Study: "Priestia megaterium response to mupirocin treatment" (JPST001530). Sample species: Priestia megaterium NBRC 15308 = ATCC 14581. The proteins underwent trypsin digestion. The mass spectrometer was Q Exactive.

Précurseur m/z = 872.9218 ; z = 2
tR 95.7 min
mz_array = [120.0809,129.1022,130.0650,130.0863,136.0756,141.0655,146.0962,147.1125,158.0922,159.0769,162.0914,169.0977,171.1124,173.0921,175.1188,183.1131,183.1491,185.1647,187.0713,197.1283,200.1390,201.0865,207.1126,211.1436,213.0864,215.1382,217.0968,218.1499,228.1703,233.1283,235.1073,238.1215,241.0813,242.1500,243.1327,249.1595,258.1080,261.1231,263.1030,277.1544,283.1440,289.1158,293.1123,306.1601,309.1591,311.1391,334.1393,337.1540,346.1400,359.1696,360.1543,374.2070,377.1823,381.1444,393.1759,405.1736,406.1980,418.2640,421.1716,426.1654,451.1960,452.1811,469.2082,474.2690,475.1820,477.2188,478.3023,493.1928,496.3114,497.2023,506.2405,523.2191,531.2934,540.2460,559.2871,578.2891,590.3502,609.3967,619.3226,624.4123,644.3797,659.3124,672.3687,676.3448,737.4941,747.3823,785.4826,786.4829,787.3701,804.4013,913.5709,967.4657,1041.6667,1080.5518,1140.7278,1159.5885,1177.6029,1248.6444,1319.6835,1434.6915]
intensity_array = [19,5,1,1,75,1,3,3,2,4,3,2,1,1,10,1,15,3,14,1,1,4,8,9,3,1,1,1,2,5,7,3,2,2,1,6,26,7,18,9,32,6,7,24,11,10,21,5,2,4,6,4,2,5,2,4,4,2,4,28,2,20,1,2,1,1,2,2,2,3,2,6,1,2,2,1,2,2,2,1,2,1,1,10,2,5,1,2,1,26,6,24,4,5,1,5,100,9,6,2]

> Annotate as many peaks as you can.
175.12 = y1, 306.16 = y2, 506.24 = y4, 619.32 = y5, 676.34 = y6, 747.38 = y7, 804.40 = y8, 967.47 = y9, 1080.55 = y10, 1177.60 = y11, 1248.64 = y12, 1319.68 = y13, 1434.69 = y14, 311.14 = b2, 426.17 = b3, 497.20 = b4, 158.09 = y1-17, 659.31 = y6-17, 787.37 = y8-17, 1159.59 = y11-18, 283.14 = a2, 469.21 = a4, 159.08 = internal DA-28, 169.10 = internal AP, 171.11 = internal GL, 183.15 = internal PL-28, 187.07 = internal DA, 211.14 = internal PL, 235.11 = internal FD-28, 242.15 = internal AGL, 249.16 = internal LY-28, 258.11 = internal DAA, 263.10 = internal FD, 277.15 = internal LY, 334.14 = internal FDA, 374.21 = internal PLY, 405.17 = internal FDAA, 559.29 = internal PLYGAG, 120.08 = F immonium, 136.08 = Y immonium

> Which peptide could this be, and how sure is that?
* YFDAAPLYGAGLAEMR [99%]
Apparently also in the isolation window: EAYELVKPILTAISAK (2+), giving 147.11 = y1, 201.09 = b2, 218.15 = y2, 418.26 = y4, 493.19 = b4, 590.35 = y6, 913.57 = y9, 1041.67 = y10, 1140.73 = y11